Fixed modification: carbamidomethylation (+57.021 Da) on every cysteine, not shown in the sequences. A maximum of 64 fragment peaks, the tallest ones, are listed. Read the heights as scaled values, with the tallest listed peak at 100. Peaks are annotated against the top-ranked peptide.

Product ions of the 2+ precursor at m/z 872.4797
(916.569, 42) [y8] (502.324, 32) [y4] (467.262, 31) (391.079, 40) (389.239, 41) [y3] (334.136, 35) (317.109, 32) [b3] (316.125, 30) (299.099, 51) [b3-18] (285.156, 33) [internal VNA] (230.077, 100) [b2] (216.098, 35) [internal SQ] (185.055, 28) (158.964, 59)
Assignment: DNSQVNAVTVLTLLEK
Confidence: 90%
Not ruled out: nothing close
Calculated monoisotopic mass: 1742.9414 Da | Bonds covered: 5 of 15 | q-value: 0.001 | Source protein: Caveolae associated protein 2 (CAVIN2, A0A9L0RPJ3) | Location: 49-64

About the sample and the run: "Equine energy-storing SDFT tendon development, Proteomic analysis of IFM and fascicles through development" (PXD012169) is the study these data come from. Species of origin: Equus caballus. The study asks when and where functional adaptation happens in the energy-storing equine superficial digital flexor tendon during late development. Fascicles and interfascicular matrix were laser-captured from tendons of horses grouped by age, from foetus through non-weight-bearing newborns to 1–2 years, and analysed by label-free proteomics. Peptides were produced with trypsin as the protease. Measurements were performed with Q Exactive as the instrument.